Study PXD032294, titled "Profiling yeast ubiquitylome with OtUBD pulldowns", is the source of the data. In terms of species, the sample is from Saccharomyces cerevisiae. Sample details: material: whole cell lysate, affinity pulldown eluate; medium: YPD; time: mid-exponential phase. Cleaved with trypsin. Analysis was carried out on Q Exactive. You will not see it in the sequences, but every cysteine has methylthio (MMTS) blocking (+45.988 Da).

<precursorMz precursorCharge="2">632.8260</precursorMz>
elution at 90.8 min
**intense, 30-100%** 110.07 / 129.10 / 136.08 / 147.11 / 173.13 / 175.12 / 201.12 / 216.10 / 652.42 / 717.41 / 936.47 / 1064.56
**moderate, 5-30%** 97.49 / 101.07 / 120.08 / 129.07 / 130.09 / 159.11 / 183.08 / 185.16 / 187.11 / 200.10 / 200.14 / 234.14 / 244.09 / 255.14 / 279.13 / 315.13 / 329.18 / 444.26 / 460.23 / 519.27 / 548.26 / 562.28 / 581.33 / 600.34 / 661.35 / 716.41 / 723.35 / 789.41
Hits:
* TNIFQVTNEAK, probability 90%
Modified residues: none
Formula: C55H89N15O19
Calculated mass: 1263.6459 Da
Error: -6.7 ppm
Share of listed intensity explained: 40%
Bonds covered: 6 of 10
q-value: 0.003
Protein: Uncharacterized protein YOR342C (YOR342C, Q12182)
Species: Saccharomyces cerevisiae
Order not shown by the fragments: T1-N2, T7-A10
Interpreted peaks: 147.11 = y1, 562.28 = y5, 661.35 = y6, 789.41 = y7, 936.47 = y8, 216.10 = b2, 329.18 = b3, 129.10 = y1-H2O, 130.09 = y1-NH3, 200.14 = y2-H2O, 201.12 = y2-NH3, 315.13 = int(NEA), 101.07 = imm(Q), 120.08 = imm(F)